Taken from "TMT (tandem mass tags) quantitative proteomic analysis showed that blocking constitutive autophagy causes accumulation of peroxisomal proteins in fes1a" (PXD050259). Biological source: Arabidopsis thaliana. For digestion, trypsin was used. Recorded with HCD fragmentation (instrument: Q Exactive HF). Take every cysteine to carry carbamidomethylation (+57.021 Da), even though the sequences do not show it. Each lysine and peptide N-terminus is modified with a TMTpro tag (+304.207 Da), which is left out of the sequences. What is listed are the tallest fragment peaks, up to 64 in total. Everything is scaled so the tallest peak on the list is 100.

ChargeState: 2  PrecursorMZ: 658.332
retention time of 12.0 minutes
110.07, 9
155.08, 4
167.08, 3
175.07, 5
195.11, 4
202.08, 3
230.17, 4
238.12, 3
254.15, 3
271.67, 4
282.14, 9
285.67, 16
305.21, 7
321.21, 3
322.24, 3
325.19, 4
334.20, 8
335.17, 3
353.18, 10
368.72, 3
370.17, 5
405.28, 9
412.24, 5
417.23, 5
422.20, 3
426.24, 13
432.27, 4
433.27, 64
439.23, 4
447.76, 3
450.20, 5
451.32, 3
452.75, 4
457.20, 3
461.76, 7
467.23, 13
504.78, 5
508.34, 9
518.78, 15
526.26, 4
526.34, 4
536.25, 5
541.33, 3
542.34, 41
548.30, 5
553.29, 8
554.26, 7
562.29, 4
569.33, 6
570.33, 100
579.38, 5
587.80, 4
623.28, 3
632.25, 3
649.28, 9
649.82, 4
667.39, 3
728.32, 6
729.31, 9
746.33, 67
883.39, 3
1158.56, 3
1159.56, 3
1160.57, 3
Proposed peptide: QHPPSANSSS, 99%
PTMs: only the fixed ones | Theoretical neutral mass: 1314.6489 Da | Bond coverage: 7 of 9 | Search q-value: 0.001 | Measured neutral mass: 1314.649 Da | Order not fixed by the main ion series: P4-S5
Explained peaks: Imm-H at 110.07, y2-H2O at 175.07, int. PP at 195.11, int. NS at 202.08, int. PPS at 282.14, cleaved tag at 305.21, int. PPSA at 353.18, int. PSAN at 370.17, a1 at 405.28, b5-H2O++ at 417.23, b5++ at 426.24, b1 at 433.27, b6-H2O++ at 452.75, int. PSANS at 457.20, b6++ at 461.76, int. PPSAN at 467.23, b7++ at 518.78, a2 at 542.34, b8-H2O++ at 553.29, int. PPSANS at 554.26, b8++ at 562.29, b2 at 570.33, y7-NH3 at 632.25, y7 at 649.28, precursor-NH3++ at 649.82, b3 at 667.39, y8-H2O at 728.32, y8-NH3 at 729.31, y8 at 746.33, y9 at 883.39